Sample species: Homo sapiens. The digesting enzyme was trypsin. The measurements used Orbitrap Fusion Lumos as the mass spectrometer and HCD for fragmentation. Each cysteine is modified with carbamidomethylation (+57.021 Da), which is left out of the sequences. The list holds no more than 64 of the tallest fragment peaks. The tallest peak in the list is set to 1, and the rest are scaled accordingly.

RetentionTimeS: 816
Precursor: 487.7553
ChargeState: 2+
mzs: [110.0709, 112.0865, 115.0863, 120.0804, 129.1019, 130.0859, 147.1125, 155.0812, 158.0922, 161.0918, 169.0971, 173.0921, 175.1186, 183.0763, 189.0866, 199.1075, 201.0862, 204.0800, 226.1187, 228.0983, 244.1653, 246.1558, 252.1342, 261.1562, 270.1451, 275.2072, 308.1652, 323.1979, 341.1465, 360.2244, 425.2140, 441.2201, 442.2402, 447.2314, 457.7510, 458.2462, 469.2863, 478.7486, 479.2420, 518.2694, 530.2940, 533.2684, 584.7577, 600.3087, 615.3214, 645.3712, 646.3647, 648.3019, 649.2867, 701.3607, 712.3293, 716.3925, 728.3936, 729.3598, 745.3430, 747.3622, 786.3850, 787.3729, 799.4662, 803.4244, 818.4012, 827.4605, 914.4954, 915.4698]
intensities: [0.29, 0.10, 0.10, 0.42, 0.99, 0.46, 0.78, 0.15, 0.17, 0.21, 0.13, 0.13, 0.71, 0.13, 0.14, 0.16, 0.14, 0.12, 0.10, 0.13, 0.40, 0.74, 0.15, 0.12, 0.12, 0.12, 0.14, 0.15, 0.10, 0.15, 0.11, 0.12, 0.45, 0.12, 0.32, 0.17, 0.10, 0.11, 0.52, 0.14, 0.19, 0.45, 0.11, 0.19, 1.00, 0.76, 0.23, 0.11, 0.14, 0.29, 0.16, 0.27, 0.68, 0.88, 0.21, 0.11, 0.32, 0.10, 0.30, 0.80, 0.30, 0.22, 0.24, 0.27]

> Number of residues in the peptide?
Peptide length = 9 residues.

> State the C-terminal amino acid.
That is arginine (R).

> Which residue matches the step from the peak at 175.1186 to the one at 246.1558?
That is a gap of 71.0372, so it matches alanine (A) (residue mass 71.0371).

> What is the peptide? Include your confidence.
1) RAVDSAEAR, high, 99%

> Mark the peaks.
175.1186 y1, 246.1558 y2, 533.2684 y5, 747.3622 y7, 818.4012 y8, 442.2402 b4, 600.3087 b6, 158.0922 y1-NH3, 425.2140 b4-NH3, 712.3293 b7-NH3, 478.7486 prec-H2O++, 479.2420 prec-NH3++, 112.0865 imm. R-NH3